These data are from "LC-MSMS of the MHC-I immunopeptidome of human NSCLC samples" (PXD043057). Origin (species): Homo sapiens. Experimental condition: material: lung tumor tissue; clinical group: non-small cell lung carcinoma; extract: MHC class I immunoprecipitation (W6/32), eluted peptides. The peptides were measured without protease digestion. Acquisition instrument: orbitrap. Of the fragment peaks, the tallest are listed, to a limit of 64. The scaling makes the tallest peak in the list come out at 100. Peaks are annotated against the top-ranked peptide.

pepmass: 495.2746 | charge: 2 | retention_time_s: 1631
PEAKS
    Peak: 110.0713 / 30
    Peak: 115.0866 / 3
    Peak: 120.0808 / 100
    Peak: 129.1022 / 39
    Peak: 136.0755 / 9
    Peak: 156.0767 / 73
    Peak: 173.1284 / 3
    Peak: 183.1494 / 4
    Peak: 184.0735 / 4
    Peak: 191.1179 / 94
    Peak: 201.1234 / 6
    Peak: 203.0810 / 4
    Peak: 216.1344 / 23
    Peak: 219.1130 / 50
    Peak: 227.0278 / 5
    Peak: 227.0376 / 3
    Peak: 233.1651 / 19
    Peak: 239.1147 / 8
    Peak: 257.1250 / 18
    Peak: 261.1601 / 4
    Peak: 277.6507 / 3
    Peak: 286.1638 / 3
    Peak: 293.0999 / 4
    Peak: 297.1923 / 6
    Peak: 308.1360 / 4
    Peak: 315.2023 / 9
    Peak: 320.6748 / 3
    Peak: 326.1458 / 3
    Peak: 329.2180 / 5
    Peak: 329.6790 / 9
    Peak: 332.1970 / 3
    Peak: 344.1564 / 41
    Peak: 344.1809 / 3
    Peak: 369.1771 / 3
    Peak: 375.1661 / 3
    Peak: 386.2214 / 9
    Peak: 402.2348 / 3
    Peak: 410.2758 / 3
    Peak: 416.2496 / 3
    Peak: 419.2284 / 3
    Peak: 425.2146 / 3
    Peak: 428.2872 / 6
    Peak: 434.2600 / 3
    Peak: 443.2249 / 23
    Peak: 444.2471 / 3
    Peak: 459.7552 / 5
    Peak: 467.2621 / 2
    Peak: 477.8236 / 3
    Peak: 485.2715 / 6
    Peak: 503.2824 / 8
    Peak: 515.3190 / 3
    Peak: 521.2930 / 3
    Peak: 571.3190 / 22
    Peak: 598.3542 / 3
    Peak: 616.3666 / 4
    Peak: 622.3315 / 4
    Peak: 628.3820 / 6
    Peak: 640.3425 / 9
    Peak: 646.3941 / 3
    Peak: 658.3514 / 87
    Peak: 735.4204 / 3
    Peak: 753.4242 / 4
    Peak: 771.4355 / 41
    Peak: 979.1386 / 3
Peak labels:
H immonium	110.0713
F immonium	120.0808
y_1	156.0767
IS-CO internal	173.1284
a_2	191.1179
IS internal	201.1234
SK internal	216.1344
b_2	219.1130
FI-CO internal	233.1651
y_2-H2O	239.1147
y_2	257.1250
FI internal	261.1601
y_5-NH3++	277.6507
y_5++	286.1638
SKV-H2O internal	297.1923
SKV internal	315.2023
y_6-H2O++	320.6748
y_3-H2O	326.1458
ISK internal	329.2180
y_6++	329.6790
b_3	332.1970
y_3	344.1564
y_7++	386.2214
SKVS internal	402.2348
KVST internal	416.2496
b_4	419.2284
y_4-H2O	425.2146
ISKV internal	428.2872
y_4	443.2249
y_8++	459.7552
y_5	571.3190
b_6-H2O	628.3820
y_6-H2O	640.3425
b_6	646.3941
y_6	658.3514
y_7-H2O	753.4242
y_7	771.4355
Peptide call: AFISKVSTH [secure]
Molecular formula: C45H72N12O13 | Theoretical neutral mass: 988.5342 Da | Precursor mass error: +0.5 ppm | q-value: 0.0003 | Protein match: Protein ecdysoneless homolog (ECD, O95905) | Protein positions: 459-467 | Species: Homo sapiens | Residues whose order the peaks leave open: none